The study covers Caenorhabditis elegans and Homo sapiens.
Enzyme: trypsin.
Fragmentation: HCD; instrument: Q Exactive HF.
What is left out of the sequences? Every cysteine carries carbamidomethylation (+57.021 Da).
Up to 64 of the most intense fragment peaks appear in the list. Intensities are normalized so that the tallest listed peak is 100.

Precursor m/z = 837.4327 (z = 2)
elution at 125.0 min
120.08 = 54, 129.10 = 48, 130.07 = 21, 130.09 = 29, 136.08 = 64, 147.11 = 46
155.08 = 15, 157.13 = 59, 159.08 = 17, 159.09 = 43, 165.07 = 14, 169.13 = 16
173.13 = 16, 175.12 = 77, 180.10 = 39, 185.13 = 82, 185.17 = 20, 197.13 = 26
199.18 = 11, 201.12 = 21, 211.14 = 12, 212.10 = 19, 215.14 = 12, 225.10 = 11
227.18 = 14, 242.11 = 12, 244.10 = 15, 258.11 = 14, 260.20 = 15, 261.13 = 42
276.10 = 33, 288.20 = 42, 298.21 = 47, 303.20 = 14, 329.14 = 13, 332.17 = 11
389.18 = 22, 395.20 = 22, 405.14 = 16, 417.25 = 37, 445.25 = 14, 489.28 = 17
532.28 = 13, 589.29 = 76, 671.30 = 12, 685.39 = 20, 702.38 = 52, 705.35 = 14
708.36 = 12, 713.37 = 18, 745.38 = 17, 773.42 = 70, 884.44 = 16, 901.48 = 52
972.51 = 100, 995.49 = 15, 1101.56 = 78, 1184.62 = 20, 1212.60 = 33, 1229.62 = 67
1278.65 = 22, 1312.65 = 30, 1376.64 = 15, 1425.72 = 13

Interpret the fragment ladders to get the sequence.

Charge 2+ and m/z 837.4327 put the neutral mass of the precursor at 1672.851 Da.

With water plus a proton (19.018) as the starting point, the y ladder from the C-terminus reads:
y1 175.12: +156.10 = R
y2 288.20: +113.08 = L/I
y3 417.25: +129.05 = E
y4 532.28: +115.03 = D
y5 589.29: +57.01 = G
y6 702.38: +113.09 = L/I
y7 773.42: +71.04 = A
y8 901.48: +128.06 = Q
y9 972.51: +71.03 = A
y10 1101.56: +129.05 = E
y11 1229.62: +128.06 = Q
y12 1376.64: +147.02 = M(+15.99)
MH+ - last y ion: 297.22 = a gap (residues unknown)

With a proton (1.007) as the starting point, the b ladder from the N-terminus reads:
b2 185.13: +184.12 = a gap, perhaps A + L/I
b3 298.21: +113.08 = L/I
b4 445.25: +147.04 = M(+15.99)

Reading, N- to C-terminus: (184.12 Da)LM(ox)QEAQALGDELR (unresolved stretches are given as masses). I and L are not distinguished.

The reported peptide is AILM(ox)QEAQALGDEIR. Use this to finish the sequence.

AI accounts for the 184.12 gap (calc. 184.121).
Its calculated mass is 1672.845 Da, and the precursor gives 1672.851.

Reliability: very strong
Annotation: y9 = 972.51, b2 = 185.13, y10 = 1101.56, y1 = 175.12, y5 = 589.29, y7 = 773.42, y11 = 1229.62, a2 = 157.13, y8 = 901.48, y6 = 702.38, b3 = 298.21, y2 = 288.20, int LM(ox) = 261.13, y3 = 417.25, y11-NH3 = 1212.60, int M(ox)Q = 276.10, y12-CH4SO = 1312.65, y13-CH4SO²⁺ = 713.37, y13²⁺ = 745.38, int M(ox)QE = 405.14, y8-NH3 = 884.44, y12 = 1376.64, int IL = 227.18, b4 = 445.25, int QE = 258.11, int QEA = 329.14, y4 = 532.28, int IL-CO = 199.18